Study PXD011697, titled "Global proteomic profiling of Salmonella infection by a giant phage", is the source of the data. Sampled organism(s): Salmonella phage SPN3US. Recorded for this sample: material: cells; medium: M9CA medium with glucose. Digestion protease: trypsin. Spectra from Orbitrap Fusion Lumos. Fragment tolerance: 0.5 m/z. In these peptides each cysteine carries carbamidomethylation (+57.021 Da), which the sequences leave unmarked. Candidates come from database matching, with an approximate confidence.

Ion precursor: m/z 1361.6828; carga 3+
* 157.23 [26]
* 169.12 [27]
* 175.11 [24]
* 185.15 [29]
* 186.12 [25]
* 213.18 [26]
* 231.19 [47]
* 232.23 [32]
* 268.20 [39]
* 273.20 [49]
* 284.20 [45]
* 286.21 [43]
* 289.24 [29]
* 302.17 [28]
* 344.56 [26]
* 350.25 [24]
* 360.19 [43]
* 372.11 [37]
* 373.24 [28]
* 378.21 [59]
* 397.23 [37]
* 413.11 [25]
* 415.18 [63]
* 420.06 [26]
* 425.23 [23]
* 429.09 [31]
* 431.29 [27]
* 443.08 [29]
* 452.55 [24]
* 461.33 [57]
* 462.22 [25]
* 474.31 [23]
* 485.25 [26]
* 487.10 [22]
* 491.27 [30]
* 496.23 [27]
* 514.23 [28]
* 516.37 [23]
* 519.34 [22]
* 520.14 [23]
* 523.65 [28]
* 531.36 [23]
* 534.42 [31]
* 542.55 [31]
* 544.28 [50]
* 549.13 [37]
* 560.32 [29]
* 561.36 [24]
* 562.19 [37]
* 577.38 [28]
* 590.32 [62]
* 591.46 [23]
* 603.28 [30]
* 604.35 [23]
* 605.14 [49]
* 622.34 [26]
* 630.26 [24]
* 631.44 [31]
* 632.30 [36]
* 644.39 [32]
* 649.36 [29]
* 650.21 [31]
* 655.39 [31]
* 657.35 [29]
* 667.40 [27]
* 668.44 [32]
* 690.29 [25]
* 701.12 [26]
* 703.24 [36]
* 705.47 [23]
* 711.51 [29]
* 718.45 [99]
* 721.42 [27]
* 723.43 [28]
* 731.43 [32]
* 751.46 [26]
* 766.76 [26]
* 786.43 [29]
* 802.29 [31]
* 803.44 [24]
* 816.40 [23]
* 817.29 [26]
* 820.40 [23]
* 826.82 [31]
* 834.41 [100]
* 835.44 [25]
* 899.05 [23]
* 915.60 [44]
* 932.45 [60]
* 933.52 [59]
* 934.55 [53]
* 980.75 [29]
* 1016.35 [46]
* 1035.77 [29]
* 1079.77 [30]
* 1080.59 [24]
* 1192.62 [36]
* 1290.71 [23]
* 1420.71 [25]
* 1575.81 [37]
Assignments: {"175.11": "y1 +R", "360.19": "y3 +QG", "461.33": "y4 +T", "231.19": "y4^2+", "590.32": "y5 +E", "718.45": "y6 +Q", "932.45": "y8 +TI", "1079.77": "y9 +F", "1192.62": "y10 +L", "1420.71": "y12 +LD", "1575.81": "y29^2+", "185.15": "b2 +LA", "286.21": "b3 +T", "415.18": "b4 +E", "562.19": "b5 +F", "649.36": "b6 +S", "834.41": "b8 +GQ", "268.20": "b3-H2O", "397.23": "b4-H2O", "544.28": "b5-H2O", "816.40": "b8-H2O", "157.23": "a2 or y1-H2O", "591.46": "y5 M+1", "835.44": "b8 M+1", "1080.59": "y9 M+1"}
Call: LATEFSGQVPVLNAGDGSNQHPTQTLLDLFTIQETQGR
Reliability: fairly confident, 90%
Monoisotopic mass: 4082.0345 Da
Mass error: -1.9 ppm
Share of listed intensity explained: 32%
Residues whose order the peaks leave open: L1-A2, G7-Q8, P10-L26, L27-D28, T31-I32, Q36-G37